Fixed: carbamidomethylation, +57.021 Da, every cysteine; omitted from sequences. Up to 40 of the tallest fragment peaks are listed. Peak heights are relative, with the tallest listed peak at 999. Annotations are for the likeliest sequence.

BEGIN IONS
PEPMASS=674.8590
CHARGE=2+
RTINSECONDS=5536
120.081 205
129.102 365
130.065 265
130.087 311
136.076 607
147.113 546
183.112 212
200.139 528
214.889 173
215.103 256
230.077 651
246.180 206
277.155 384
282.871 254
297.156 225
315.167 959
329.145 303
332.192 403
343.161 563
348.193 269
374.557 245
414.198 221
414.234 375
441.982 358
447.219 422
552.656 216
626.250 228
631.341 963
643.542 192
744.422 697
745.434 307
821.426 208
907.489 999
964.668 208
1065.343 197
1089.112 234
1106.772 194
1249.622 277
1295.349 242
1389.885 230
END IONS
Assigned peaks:
m/z 147.11: y1
m/z 332.19: y3
m/z 447.22: y4
m/z 631.34: y6
m/z 744.42: y7
m/z 907.49: y8
m/z 215.10: b2
m/z 329.15: b4
m/z 129.10: y1-H2O
m/z 130.09: y1-NH3
m/z 200.14: y2-H2O
m/z 315.17: y3-NH3
m/z 230.08: DN internal
m/z 277.16: IY internal
m/z 343.16: IDN internal
m/z 348.19: YLA internal
m/z 414.20: AIDN internal
m/z 136.08: imm. Y
Proposed sequence: VN[+0.9840]GGIYLAIDNAK
Reliability: 99%
Other contenders: none found
PTMs: deamidation on N2
Precursor error: +0.0 ppm
Backbone bonds with an ion: 8 of 12
Observed mass: 1347.703 Da
Residues the ladder does not order: V1-N2, A8-I9, N11-A12

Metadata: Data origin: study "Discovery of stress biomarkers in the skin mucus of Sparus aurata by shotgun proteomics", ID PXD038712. Species sampled: Sparus aurata. Sample details: material: skin mucus; treatment: hypoxia. Proteins were cut into peptides with trypsin. MS instrument: Q Exactive.